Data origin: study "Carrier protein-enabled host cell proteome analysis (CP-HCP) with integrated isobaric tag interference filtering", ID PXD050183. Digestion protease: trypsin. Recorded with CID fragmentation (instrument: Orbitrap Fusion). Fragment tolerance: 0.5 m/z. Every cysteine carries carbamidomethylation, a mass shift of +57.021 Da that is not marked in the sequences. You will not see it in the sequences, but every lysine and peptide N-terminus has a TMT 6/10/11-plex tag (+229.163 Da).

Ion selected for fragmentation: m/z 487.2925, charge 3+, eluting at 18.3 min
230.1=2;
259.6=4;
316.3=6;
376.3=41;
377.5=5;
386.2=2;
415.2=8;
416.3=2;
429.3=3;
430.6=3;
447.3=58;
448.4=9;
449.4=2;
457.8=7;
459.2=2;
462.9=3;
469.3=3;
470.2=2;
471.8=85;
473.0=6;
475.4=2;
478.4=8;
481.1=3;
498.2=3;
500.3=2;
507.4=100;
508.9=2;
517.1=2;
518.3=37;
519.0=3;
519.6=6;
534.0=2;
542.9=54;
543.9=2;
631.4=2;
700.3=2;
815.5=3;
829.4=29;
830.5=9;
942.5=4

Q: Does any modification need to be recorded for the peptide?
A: Nope.

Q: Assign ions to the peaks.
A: y3(2+) (259.6) | y4(2+) (316.3) | y1 (376.3) | y1 iso1 (377.5) | b6(2+) (415.2) | y2 (447.3) | y2 iso1 (448.4) | b7-H2O(2+) (462.9) | b7(2+) (471.8) | b8-H2O(2+) (498.2) | y3-H2O (500.3) | b8(2+) (507.4) | y3 (518.3) | b9(2+) (542.9) | y4 (631.4) | b5 (700.3) | b6 (829.4) | b6 iso1 (830.5) | b7 (942.5)

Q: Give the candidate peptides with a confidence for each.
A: LGNADEIAAK (confident)

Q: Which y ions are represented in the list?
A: y1, y2, y3 and y4.